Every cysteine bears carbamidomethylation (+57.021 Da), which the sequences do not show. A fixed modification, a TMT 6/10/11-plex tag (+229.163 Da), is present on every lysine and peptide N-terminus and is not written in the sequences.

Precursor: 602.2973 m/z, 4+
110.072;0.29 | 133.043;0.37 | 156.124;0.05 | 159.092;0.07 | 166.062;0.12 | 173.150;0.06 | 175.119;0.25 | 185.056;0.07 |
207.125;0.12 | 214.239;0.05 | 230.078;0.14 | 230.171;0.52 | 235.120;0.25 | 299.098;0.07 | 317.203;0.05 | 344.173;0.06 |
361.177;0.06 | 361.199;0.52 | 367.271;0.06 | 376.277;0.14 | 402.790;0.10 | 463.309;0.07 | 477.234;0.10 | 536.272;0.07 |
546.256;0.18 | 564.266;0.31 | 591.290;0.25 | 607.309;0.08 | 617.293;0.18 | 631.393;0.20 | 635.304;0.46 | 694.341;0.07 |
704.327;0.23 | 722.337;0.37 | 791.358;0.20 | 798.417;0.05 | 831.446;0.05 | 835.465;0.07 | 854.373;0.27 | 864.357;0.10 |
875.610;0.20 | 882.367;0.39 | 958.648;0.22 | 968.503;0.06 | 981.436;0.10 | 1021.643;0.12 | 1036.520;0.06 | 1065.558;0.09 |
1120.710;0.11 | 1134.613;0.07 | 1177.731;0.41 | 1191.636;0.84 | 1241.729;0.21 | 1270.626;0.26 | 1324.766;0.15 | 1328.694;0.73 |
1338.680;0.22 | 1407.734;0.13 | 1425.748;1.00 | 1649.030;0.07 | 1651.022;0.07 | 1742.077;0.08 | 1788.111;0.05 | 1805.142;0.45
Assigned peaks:
y1 175.119
y2 361.199
y4 591.290
y7 1134.613
y8 1191.636
y9 1328.694
y10 1425.748
b1 317.203
b2 477.234
b3 564.266
b4 635.304
b5 722.337
b6 882.367
b7 981.436
y2-17 344.173
y10-18 1407.734
b3-18 546.256
b4-18 617.293
b5-18 704.327
b6-18 864.357
a3 536.272
a4 607.309
a5 694.341
a6 854.373
int. PH-28 207.125
int. PH 235.120
int. PHGAKD 835.465
imm. H 110.072
imm. C(cam) 133.043
imm. W 159.092
whole tag 230.171
Match: SCSASCVPHGAKDTEWR - 99%
Mods: only the fixed ones
Error: -0.9 ppm
Share of listed intensity explained: 66%
Organism: Homo sapiens
Measured neutral mass: 2405.160 Da
Order taken from the database: A11-D13, T14-E15

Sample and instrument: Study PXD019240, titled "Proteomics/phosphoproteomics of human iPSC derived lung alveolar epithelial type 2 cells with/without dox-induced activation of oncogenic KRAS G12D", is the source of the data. Sample: Homo sapiens. Sample conditions: strain: iPSC line with NKX2-1 GFP and SFTPC tdTomato reporters; material: iPSC-derived alveolar epithelial type 2 cells; genotype: doxycycline-inducible KRAS G12D in AAVS1; extract: whole proteome; tmt mix: doxycycline vs vehicle. Proteins were cut into peptides with trypsin. Spectra from Q Exactive HF-X. Charge deconvolution was applied to those fragments whose charge was readable.